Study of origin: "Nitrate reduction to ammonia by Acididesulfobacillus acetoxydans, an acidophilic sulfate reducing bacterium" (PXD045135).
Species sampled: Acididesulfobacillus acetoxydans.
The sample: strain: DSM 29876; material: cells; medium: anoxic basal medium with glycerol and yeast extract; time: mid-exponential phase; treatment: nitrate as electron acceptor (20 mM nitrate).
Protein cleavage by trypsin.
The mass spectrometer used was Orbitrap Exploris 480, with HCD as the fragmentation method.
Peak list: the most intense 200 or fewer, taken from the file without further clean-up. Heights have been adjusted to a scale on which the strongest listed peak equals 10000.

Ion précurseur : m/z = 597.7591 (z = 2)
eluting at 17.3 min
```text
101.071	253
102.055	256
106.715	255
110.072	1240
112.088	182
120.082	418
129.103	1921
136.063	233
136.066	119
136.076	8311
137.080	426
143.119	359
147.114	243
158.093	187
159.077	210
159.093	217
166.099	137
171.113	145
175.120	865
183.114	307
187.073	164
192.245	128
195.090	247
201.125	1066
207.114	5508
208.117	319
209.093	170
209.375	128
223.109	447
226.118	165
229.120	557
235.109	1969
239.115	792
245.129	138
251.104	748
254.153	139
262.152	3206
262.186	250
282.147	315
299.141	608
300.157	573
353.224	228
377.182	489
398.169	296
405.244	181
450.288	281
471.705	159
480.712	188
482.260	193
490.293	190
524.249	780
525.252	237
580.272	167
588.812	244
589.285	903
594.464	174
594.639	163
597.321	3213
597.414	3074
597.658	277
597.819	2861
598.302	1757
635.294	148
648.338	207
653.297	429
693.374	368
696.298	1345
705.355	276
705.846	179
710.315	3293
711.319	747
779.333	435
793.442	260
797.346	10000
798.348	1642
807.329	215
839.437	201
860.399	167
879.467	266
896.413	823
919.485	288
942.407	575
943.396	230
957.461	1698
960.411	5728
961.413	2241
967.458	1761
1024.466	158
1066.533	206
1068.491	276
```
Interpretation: AYYSGEFDSR
Estimated probability: 0.99
Runners-up: none
Modifications: none; Molecular formula: C53H71N13O19; Precursor mass error: +4.0 ppm; Intensity explained: 60%; Bond coverage: 8 of 9
Fragment annotation: {"102.055": "imm(E)", "112.088": "imm(R-NH3)", "120.082": "imm(F)", "136.076": "imm(Y)", "137.080": "imm(Y) 13C", "158.093": "y1-NH3", "159.077": "int GE-CO", "175.120": "y1", "187.073": "int GE", "207.114": "a2", "208.117": "a2 13C", "223.109": "int YS-CO", "235.109": "b2", "251.104": "int YS", "262.152": "y2", "377.182": "y3", "398.169": "b3", "471.705": "y8-H2O++", "480.712": "y8++", "524.249": "y4", "525.252": "y4 13C", "653.297": "y5", "710.315": "y6", "711.319": "y6 13C", "779.333": "y7-H2O", "797.346": "y7", "798.348": "y7 13C", "942.407": "y8-H2O", "960.411": "y8", "961.413": "y8 13C"}